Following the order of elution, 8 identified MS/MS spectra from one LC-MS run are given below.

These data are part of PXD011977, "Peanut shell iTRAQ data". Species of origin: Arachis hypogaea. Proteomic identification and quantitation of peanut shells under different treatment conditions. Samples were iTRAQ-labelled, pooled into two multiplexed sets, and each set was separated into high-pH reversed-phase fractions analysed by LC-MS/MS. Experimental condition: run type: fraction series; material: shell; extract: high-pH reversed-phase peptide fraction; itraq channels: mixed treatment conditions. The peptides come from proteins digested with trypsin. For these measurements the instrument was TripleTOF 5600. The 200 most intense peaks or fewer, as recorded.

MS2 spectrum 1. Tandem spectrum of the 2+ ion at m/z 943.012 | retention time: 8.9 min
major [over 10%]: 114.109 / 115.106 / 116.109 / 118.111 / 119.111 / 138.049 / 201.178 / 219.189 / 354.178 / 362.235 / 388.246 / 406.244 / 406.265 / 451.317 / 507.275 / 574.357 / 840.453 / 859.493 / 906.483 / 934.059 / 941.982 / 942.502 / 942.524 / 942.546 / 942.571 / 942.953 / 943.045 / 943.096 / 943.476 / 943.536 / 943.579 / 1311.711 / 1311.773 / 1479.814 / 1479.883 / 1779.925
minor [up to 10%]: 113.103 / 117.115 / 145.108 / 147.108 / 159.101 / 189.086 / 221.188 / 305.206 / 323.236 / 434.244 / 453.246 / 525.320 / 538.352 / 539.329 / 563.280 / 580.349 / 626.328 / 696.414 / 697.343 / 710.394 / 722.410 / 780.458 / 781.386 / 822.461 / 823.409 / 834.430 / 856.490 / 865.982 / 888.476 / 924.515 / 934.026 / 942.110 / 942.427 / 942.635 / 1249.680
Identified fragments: y1 +K[iTRAQ8plex] 451.317 | y2 +S 538.352 | y4 +SA 696.414 | y5 +Y 859.493 | y10 1311.711 | y12 +PA 1479.814 | b1 +[iTRAQ8plex]-T 406.265 | b3 +PA 574.357 | b6 +PGQ 856.490 | parent-H2O^2 934.026 | parent^2 943.045 | int. APGQ 354.178 | int. PGQAV 453.246 | reporter ion 113.103 | reporter ion 114.109 | reporter ion 115.106 | reporter ion 116.109 | reporter ion 117.115 | reporter ion 118.111 | reporter ion 119.111
What it could be:
* [iTRAQ8plex]-TPAPGQAVYSASK[iTRAQ8plex] (confidence 0.99)
Monoisotopic mass: 1884.0566 Da
Share of listed intensity explained: 36%
Backbone bonds with an ion: 7 of 12
Protein's organism: Arachis hypogaea
Neutral mass: 1884.009 Da

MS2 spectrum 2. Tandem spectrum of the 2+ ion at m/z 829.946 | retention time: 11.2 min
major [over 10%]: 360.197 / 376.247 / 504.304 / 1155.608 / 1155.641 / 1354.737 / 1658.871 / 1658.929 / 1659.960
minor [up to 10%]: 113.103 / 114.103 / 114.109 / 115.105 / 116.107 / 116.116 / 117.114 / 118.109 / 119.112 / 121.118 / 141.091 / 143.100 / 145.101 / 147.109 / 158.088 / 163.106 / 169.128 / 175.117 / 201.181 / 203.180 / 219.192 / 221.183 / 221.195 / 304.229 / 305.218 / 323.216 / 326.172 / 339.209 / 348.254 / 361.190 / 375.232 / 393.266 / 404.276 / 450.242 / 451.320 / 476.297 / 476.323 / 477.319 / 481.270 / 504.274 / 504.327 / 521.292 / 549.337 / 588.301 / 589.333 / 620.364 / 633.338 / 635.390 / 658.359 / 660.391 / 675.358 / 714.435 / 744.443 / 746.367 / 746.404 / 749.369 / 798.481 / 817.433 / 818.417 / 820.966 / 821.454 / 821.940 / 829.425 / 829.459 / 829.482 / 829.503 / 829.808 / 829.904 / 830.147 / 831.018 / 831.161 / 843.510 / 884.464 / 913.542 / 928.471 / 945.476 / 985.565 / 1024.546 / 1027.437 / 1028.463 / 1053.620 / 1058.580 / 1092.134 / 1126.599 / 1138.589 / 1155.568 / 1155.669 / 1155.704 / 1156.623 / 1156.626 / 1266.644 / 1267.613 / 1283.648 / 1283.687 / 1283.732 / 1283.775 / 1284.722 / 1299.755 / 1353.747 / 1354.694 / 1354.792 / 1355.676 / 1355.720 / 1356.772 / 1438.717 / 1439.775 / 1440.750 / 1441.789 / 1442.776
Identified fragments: y1 +R 175.117 | y4 +GGA 360.197 | y6 +LD 588.301 | y8 +AS 746.367 | y10 +QA 945.476 | y11 +L 1058.580 | y12 +P 1155.608 | y13 +Q 1283.687 | b1 +[iTRAQ8plex]-A 376.247 | b2 +Q 504.304 | b4 +PL 714.435 | b6 +QA 913.542 | y12-NH3 1138.589 | y13-NH3 1266.644 | y13-H2O^2 633.338 | a1 348.254 | parent-H2O^2 820.966 | parent-NH3^2 821.454 | reporter ion 113.103 | reporter ion 114.103 | reporter ion 114.109 | reporter ion 115.105 | reporter ion 116.107 | reporter ion 116.116 | reporter ion 117.114 | reporter ion 118.109 | reporter ion 119.112 | reporter ion 121.118
What it could be:
* [iTRAQ8plex]-AQPLQAASLDGGAR (confidence 0.99)
Monoisotopic mass: 1657.9054 Da
Share of listed intensity explained: 26%
Backbone bonds with an ion: 8 of 13
Neutral mass: 1657.877 Da

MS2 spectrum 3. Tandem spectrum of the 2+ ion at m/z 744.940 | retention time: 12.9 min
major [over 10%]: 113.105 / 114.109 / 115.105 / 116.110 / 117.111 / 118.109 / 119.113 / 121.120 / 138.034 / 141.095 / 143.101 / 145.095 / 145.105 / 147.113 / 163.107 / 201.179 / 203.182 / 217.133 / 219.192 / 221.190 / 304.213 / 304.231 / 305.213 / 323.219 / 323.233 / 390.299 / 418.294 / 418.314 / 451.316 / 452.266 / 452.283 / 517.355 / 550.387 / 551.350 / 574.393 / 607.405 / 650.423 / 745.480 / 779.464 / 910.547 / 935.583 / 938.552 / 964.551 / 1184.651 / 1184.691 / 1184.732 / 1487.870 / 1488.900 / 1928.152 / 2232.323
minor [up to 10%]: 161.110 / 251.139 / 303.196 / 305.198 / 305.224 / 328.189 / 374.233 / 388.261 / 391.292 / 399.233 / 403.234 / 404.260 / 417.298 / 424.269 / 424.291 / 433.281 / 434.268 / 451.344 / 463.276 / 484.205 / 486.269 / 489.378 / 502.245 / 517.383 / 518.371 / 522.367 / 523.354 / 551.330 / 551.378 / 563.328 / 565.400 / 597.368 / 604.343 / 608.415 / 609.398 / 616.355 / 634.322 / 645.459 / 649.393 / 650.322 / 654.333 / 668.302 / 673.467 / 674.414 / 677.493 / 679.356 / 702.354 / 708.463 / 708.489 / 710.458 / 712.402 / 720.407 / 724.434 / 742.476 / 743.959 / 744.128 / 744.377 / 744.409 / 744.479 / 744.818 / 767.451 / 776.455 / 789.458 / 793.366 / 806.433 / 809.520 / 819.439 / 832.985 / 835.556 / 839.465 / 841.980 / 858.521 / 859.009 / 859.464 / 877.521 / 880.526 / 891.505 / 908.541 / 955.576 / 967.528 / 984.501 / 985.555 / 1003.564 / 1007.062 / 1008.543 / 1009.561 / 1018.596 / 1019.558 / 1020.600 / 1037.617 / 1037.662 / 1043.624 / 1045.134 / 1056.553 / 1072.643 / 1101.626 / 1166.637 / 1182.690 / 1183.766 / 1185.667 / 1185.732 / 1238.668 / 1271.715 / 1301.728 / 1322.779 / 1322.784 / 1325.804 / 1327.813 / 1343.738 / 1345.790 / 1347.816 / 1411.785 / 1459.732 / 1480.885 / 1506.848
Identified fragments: y1 +K[iTRAQ8plex] 451.316 | y2 +A 522.367 | y3 +S 609.398 | y5 +ET 839.465 | y6 +V 938.552 | y7 +V 1037.617 | b1 +[iTRAQ8plex]-F 452.283 | b2 +V 551.350 | b3 +V 650.423 | b4 +E 779.464 | b5 +T 880.526 | b6 +S 967.528 | y7-NH3 1020.600 | a1 424.291 | a2 523.354 | parent 1488.900 | tag ion 305.213 | reporter ion 113.105 | reporter ion 114.109 | reporter ion 115.105 | reporter ion 116.110 | reporter ion 117.111 | reporter ion 118.109 | reporter ion 119.113 | reporter ion 121.120
What it could be:
* [iTRAQ8plex]-FVVETSAK[iTRAQ8plex] (confidence 0.90)
Monoisotopic mass: 1487.8809 Da
Share of listed intensity explained: 32%
Backbone bonds with an ion: 7 of 7
Protein's organism: Arachis hypogaea
Neutral mass: 1487.865 Da

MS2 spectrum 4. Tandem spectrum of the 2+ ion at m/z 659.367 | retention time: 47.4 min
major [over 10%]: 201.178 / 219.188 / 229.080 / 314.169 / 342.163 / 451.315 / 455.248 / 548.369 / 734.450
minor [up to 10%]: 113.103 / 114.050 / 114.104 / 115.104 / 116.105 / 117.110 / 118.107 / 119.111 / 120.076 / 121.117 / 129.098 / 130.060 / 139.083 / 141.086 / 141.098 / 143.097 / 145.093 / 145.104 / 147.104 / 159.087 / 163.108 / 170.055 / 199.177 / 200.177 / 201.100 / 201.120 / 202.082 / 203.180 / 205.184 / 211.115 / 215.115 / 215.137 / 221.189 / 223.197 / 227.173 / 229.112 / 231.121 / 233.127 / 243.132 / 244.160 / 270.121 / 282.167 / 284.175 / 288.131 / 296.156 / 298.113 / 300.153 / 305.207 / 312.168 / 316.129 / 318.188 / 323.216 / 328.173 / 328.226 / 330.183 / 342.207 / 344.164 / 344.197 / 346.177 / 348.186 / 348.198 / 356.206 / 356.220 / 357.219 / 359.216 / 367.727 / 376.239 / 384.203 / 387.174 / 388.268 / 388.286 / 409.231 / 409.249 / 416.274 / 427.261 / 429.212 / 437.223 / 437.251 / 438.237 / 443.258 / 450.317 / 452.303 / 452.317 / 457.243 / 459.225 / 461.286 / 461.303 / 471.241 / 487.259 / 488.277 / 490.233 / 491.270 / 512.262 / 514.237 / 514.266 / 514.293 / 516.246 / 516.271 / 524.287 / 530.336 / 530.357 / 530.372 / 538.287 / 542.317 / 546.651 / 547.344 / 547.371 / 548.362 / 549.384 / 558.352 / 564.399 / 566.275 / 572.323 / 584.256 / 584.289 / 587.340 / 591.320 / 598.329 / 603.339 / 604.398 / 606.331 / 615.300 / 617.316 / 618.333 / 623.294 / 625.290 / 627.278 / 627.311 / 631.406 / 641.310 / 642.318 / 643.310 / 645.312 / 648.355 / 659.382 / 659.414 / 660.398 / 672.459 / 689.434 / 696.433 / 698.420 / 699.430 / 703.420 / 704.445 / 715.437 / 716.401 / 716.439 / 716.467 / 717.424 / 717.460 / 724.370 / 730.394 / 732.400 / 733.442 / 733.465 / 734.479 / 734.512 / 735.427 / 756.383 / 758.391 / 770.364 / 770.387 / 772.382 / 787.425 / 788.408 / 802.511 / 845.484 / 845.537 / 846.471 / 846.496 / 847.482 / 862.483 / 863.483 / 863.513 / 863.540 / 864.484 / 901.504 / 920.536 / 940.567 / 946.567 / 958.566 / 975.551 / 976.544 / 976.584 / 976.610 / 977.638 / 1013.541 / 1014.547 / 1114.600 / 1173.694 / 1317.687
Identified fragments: y1 +K[iTRAQ8plex] 451.315 | y2 +P 548.369 | y3 +W 734.450 | y4 +E 863.483 | y5 +L 976.584 | b2 +[Acetyl]-AD 229.080 | b3 +L 342.163 | b4 +L 455.248 | b5 +E 584.289 | b6 +W 770.364 | y2-H2O 530.357 | y3-H2O 716.439 | y3-NH3 717.424 | y4-H2O 845.484 | y4-NH3 846.471 | y5-H2O 958.566 | b5-H2O 566.275 | a3 314.169 | int. LE-CO 215.137 | int. LL 227.173 | int. LE 243.132 | int. EW-CO 288.131 | int. EW 316.129 | int. LEW 429.212 | int. DLLE 471.241 | reporter ion 113.103 | reporter ion 114.104 | reporter ion 115.104 | reporter ion 116.105 | reporter ion 117.110 | reporter ion 118.107 | reporter ion 119.111 | reporter ion 121.117 | y1 isotope 452.317 | y4 isotope 864.484
What it could be:
* [Acetyl]-ADLLEWPK[iTRAQ8plex] (confidence 0.99)
Monoisotopic mass: 1316.7283 Da
Share of listed intensity explained: 68%
Backbone bonds with an ion: 6 of 7
Neutral mass: 1316.719 Da

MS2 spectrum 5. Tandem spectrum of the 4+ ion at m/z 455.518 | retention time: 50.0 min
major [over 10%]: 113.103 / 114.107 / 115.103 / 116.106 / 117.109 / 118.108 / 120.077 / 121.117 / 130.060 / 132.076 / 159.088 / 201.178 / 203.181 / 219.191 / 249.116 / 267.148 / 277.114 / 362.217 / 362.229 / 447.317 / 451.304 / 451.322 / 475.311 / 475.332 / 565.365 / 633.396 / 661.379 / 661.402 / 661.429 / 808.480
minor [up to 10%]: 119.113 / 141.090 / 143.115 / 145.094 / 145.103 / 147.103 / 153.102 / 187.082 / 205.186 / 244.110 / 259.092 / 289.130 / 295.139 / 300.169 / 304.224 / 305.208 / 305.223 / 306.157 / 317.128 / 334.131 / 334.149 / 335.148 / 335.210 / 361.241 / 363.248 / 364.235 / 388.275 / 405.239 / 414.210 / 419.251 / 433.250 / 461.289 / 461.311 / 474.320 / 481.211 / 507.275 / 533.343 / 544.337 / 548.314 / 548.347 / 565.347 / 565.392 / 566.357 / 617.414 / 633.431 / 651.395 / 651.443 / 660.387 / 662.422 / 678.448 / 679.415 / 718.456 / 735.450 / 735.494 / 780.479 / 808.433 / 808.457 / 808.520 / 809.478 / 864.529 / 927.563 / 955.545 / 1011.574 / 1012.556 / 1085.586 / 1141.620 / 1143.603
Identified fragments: y1 +K[iTRAQ8plex] 451.322 | y2 +N 565.365 | y3 +L 678.448 | y5 +EG 864.529 | y6 +F 1011.574 | b1 +[iTRAQ8plex]-G 362.229 | b2 +I 475.311 | b3 +W 661.402 | b4 +F 808.457 | b5 +F 955.545 | b7 +EG 1141.620 | y2-NH3 548.347 | y3-NH3 661.429 | y4-NH3 718.456 | a2 447.317 | a3 633.396 | a4 780.479 | int. FFEG 481.211 | reporter ion 113.103 | reporter ion 114.107 | reporter ion 115.103 | reporter ion 116.106 | reporter ion 117.109 | reporter ion 118.108 | reporter ion 119.113 | reporter ion 121.117
What it could be:
* [iTRAQ8plex]-GIWFFEGLNK[iTRAQ8plex] (confidence 0.99)
Monoisotopic mass: 1818.0290 Da
Share of listed intensity explained: 42%
Backbone bonds with an ion: 8 of 9
Protein's organism: Arachis hypogaea
Neutral mass: 1818.043 Da

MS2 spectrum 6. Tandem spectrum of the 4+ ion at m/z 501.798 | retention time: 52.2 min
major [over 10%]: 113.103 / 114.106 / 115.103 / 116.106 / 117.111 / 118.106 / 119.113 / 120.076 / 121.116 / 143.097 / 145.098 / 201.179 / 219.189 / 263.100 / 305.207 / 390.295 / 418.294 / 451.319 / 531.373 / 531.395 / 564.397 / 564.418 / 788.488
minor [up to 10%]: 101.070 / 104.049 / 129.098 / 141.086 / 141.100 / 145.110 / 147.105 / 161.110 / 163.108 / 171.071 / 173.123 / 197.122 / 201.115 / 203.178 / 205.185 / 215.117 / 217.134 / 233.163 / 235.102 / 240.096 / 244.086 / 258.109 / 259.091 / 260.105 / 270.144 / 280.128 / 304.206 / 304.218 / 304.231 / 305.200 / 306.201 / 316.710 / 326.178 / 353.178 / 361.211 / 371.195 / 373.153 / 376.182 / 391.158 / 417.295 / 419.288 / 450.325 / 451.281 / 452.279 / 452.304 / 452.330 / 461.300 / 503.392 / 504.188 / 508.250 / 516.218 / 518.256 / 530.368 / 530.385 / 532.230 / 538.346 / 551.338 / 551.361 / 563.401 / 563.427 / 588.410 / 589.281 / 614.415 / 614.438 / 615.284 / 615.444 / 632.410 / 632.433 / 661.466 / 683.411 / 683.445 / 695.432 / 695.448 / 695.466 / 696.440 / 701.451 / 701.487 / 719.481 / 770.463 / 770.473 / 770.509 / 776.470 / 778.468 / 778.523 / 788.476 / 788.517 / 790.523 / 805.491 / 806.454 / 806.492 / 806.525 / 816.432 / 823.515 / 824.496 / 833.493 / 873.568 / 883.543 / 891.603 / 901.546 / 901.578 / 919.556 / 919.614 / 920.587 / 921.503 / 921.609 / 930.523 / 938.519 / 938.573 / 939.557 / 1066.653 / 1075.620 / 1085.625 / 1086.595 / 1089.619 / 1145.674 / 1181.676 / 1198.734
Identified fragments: y1 +K[iTRAQ8plex] 451.319 | y2 +L 564.397 | y3 +M 695.448 | y4 +Q 823.515 | y5 +D 938.519 | b1 +[iTRAQ8plex]-I 418.294 | b2 +I 531.373 | b3 +T 632.433 | b5 +SS 806.492 | b7 +IF 1066.653 | b8 +D 1181.676 | y4-H2O 805.491 | y5-NH3 921.503 | b3-H2O 614.415 | b4-H2O 701.451 | b5-H2O 788.488 | b6-H2O 901.578 | a1 390.295 | imm Q 101.070 | reporter ion 113.103 | reporter ion 114.106 | reporter ion 115.103 | reporter ion 116.106 | reporter ion 117.111 | reporter ion 118.106 | reporter ion 119.113 | reporter ion 121.116
What it could be:
* [iTRAQ8plex]-IITSSIFDQMLK[iTRAQ8plex] (confidence 0.99)
Monoisotopic mass: 2003.1587 Da
Share of listed intensity explained: 46%
Backbone bonds with an ion: 9 of 11
Protein's organism: Arachis hypogaea
Neutral mass: 2003.163 Da

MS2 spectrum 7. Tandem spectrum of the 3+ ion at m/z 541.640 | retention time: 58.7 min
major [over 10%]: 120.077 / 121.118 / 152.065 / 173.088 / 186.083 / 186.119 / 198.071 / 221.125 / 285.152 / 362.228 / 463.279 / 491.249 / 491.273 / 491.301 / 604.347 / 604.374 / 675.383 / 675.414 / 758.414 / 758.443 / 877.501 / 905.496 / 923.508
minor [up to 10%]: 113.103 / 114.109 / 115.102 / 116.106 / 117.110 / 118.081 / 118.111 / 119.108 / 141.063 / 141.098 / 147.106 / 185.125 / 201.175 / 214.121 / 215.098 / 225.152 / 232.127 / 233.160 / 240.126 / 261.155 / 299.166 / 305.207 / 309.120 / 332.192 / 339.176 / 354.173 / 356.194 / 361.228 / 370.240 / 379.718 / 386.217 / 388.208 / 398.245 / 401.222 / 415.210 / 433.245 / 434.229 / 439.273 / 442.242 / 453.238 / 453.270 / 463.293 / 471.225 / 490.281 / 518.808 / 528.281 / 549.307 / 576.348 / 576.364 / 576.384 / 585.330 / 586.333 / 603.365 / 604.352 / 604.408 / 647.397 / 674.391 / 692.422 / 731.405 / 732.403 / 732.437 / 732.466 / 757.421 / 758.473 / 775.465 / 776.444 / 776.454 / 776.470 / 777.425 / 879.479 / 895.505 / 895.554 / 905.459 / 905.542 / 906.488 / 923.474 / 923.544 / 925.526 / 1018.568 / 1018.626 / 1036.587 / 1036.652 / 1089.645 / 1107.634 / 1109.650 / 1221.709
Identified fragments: y2 +NV 232.127 | b1 +[iTRAQ8plex]-G 362.228 | b2 +E 491.273 | b3 +L 604.352 | b4 +A 675.383 | b5 +T 776.444 | b6 +F 923.508 | b7 +L 1036.587 | b8 +A 1107.634 | y2-NH3 215.098 | y3-H2O 285.152 | b5-H2O 758.443 | b6-H2O 905.496 | b7-H2O 1018.568 | b8-H2O 1089.645 | a2 463.279 | a3 576.364 | a4 647.397 | int. LAN 299.166 | int. FLA 332.192 | reporter ion 113.103 | reporter ion 114.109 | reporter ion 115.102 | reporter ion 116.106 | reporter ion 117.110 | reporter ion 118.111 | reporter ion 119.108 | reporter ion 121.118
What it could be:
* [iTRAQ8plex]-GELATFLANVANV (confidence 0.99)
Monoisotopic mass: 1621.8982 Da
Share of listed intensity explained: 41%
Backbone bonds with an ion: 9 of 12
Protein's organism: Arachis hypogaea
Neutral mass: 1621.898 Da

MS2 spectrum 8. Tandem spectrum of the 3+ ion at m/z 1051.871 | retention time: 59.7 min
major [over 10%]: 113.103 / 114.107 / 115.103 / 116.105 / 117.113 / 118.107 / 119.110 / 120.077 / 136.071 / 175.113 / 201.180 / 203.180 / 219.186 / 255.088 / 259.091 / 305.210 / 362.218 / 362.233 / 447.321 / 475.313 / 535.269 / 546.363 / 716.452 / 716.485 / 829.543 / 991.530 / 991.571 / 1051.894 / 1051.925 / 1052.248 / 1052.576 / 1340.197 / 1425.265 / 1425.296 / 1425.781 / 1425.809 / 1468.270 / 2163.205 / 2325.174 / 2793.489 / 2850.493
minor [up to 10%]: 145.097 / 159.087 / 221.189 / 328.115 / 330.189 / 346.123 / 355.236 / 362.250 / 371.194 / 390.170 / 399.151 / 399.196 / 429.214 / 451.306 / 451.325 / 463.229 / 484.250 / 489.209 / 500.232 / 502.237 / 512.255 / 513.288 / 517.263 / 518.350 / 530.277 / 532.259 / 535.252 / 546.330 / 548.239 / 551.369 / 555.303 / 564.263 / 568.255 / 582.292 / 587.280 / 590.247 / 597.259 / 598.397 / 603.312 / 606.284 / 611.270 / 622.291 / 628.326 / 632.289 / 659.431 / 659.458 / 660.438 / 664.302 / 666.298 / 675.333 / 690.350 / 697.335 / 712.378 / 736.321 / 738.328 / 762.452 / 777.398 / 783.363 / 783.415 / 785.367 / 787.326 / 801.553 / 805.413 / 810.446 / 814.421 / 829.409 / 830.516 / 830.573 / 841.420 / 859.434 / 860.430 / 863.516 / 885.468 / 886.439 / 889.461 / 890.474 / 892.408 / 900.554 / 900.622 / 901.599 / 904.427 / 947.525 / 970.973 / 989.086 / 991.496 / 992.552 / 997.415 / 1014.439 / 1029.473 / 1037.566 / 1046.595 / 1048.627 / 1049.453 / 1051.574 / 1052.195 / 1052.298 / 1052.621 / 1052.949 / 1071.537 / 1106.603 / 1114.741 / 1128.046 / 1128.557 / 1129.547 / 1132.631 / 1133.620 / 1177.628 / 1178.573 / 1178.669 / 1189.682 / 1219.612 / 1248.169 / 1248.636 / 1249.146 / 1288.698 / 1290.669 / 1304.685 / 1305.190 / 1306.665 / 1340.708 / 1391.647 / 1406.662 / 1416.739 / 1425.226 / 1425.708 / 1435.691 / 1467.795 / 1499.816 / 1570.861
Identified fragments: y4 535.269 | y5 +E 664.302 | y6 +I 777.398 | y7 +L 890.474 | y8 +T 991.530 | y12 1435.691 | y16^2 970.973 | y20 2325.174 | y21^2 +I 1219.612 | y23^2 +LG 1304.685 | y24^2 +A 1340.197 | b1 +[iTRAQ8plex]-G 362.233 | b2 +L 475.313 | b3 +A 546.363 | b4 +L 659.431 | b5 +G 716.452 | b6 +I 829.543 | b9 +ALT 1114.741 | b18 2163.205 | b19^2 +T 1132.631 | y4-H2O 517.263 | a2 447.321 | a3 518.350 | a6 801.553 | int. LALG 355.236 | int. IEQ 371.194 | int. IEQM 502.237 | reporter ion 113.103 | reporter ion 114.107 | reporter ion 115.103 | reporter ion 116.105 | reporter ion 117.113 | reporter ion 118.107 | reporter ion 119.110 | b4 isotope 660.438 | y23^2 isotope 1305.190 | y24^2 isotope 1340.708
What it could be:
* [iTRAQ8plex]-GLALGIALTVYGREEEADTLIEQMTR (confidence 0.99)
Monoisotopic mass: 3152.6694 Da
Share of listed intensity explained: 27%
Backbone bonds with an ion: 14 of 25
Neutral mass: 3152.591 Da